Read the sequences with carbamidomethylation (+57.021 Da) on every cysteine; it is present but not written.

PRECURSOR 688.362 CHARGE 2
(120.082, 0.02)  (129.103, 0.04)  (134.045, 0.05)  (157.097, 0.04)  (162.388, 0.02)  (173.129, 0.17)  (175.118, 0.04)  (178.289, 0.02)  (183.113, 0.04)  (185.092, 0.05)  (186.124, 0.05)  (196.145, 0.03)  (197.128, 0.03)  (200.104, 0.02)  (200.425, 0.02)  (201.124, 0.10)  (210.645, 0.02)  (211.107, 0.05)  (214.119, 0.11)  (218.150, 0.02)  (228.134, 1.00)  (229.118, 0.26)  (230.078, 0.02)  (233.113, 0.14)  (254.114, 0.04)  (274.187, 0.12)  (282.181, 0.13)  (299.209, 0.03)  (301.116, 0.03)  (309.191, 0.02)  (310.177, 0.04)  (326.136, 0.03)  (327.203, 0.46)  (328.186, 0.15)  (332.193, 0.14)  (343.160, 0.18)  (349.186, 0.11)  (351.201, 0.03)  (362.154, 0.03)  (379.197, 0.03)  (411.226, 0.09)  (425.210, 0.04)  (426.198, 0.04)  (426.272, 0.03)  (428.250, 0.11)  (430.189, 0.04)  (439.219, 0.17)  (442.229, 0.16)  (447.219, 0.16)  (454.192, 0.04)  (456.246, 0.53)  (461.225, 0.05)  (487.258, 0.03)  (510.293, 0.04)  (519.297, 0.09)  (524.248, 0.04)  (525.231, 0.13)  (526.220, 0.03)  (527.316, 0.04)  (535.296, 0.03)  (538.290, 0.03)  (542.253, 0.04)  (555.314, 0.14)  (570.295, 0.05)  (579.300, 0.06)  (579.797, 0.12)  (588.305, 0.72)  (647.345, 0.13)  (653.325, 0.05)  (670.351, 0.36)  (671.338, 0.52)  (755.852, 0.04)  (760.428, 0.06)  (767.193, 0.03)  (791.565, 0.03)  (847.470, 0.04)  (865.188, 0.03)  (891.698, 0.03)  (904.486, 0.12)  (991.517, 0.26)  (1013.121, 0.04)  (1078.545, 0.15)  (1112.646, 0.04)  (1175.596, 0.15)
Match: SLPSSGSLQAVSSR
Conf.: very high, 99%
Other possibilities: none in contention
Formula: C56H98N18O22
Calculated monoisotopic mass: 1374.7103 Da
From protein: Rab11 family-interacting protein 5 (RAB11FIP5, Q9BXF6)
Position in protein: 361-374
Species: Homo sapiens
Order not shown by the fragments: S1-L2, A10-V11
Annotated peaks: 588.305 = y12^2+; 991.517 = y10; 173.129 = a2; 1078.545 = y11; 1175.596 = y12; 647.345 = y6; 904.486 = y9; 579.797 = y12-NH3^2+; 349.186 = y3; 201.124 = b2; 519.297 = y5; 760.428 = y7; 579.300 = y12-H2O^2+; 847.470 = y8; 175.118 = y1; 183.113 = b2-H2O; 487.258 = y10-H2O^2+

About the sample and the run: Material from Homo sapiens was analysed. Fragmented using HCD.